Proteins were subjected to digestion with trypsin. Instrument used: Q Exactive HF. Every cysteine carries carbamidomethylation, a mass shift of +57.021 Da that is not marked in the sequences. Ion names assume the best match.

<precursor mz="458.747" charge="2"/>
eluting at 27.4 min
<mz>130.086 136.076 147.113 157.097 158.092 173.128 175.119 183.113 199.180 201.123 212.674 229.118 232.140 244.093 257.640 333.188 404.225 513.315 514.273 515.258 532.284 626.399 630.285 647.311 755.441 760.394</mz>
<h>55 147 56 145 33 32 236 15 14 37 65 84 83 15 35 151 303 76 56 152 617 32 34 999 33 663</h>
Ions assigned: 175.119: y1 | 232.140: y2 | 333.188: y3 | 404.225: y4 | 532.284: y5 | 647.311: y6 | 760.394: y7 | 157.097: b2 | 158.092: y1-NH3 | 514.273: y5-H2O | 515.258: y5-NH3 | 257.640: y5-H2O++ | 630.285: y6-NH3 | 201.123: internal LD-CO | 229.118: internal LD | 244.093: internal DQ
Proposed peptide: GVLDQATGR, 99%
Modifications: none | Molecular formula: C37H65N13O14 | Calculated mass: 915.4774 Da | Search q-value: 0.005 | Observed mass: 915.479 Da | Order not shown by the fragments: G1-V2